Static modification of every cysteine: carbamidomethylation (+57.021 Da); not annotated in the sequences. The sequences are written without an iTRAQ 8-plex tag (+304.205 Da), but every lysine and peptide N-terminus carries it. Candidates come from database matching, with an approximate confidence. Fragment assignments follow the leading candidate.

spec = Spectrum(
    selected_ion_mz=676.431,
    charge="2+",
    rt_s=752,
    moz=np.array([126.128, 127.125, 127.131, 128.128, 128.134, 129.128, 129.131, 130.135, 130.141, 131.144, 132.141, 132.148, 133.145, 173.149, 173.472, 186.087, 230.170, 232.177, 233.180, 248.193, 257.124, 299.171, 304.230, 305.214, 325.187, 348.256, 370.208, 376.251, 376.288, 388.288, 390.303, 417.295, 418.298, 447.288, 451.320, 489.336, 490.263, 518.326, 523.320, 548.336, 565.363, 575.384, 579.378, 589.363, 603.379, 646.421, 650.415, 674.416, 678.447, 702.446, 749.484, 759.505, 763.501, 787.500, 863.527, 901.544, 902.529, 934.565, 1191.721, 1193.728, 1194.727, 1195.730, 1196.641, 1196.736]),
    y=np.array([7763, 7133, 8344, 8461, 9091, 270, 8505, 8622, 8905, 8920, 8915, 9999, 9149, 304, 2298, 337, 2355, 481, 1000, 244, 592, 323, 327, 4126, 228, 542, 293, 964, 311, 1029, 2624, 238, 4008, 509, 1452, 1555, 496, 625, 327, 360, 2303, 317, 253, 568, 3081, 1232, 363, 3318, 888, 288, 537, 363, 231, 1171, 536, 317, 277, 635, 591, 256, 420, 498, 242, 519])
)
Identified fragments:
y1: 451.320
y2: 565.363
y3: 678.447
y4: 749.484
y5: 863.527
y6: 934.565
b1: 418.298
b2: 489.336
b3: 603.379
b4: 674.416
b5: 787.500
b6: 901.544
y2-17: 548.336
a1: 390.303
a3: 575.384
a4: 646.421
a5: 759.505
cleaved tag: 305.214
Top hit: LANAINK - near certain, 99%
Elemental formula: C46[13C]14H106N16[15N]2O16; Calculated monoisotopic mass: 1350.8445 Da; Explained intensity: 19%; Bonds covered: 6 of 6; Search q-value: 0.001; From protein: Nucleolar protein 58 (NOP58, Q12499); Neutral mass: 1350.847 Da; Residues whose order the peaks leave open: none

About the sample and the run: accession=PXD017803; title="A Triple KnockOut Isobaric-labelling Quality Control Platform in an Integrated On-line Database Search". Taxonomy: Saccharomyces cerevisiae. Proteolysis was carried out with trypsin. Fragmentation | HCD.